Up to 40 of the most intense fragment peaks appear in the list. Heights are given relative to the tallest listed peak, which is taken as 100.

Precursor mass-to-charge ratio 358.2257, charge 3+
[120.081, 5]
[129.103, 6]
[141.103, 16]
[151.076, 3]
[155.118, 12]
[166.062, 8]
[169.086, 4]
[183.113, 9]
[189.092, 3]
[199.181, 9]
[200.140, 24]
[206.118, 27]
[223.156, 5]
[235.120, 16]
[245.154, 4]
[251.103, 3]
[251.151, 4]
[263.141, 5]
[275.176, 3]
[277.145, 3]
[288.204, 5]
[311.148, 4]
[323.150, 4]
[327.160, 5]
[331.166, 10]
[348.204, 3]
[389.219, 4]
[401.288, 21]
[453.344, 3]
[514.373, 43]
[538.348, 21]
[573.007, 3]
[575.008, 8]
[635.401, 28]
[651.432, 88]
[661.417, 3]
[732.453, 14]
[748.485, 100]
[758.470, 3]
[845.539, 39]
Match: NLPPHIIRL [0.99]
PTMs: none
Precursor mass error: -0.0 ppm
Bond coverage: 6 of 8
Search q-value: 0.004
From protein: Ubiquitin-conjugating enzyme E2 S (UBE2S, Q16763)
Measured neutral mass: 1071.655 Da
Peak identities: 748.485 (y6+), 651.432 (y5+), 514.373 (y4+), 845.539 (y7+), 200.140 (a2+), 401.288 (y3+), 235.120 (int. PH), 288.204 (y2+), 223.156 (int. HI-CO), 251.151 (int. HI), 348.204 (int. PHI)

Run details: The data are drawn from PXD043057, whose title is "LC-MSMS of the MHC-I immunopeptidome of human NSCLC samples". Sample source (organism): Homo sapiens. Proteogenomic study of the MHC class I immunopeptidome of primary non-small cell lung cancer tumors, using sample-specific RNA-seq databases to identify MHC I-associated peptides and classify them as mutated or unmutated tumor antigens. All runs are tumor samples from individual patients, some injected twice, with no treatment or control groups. Enzyme field: none; sample not digested. Instrument: orbitrap.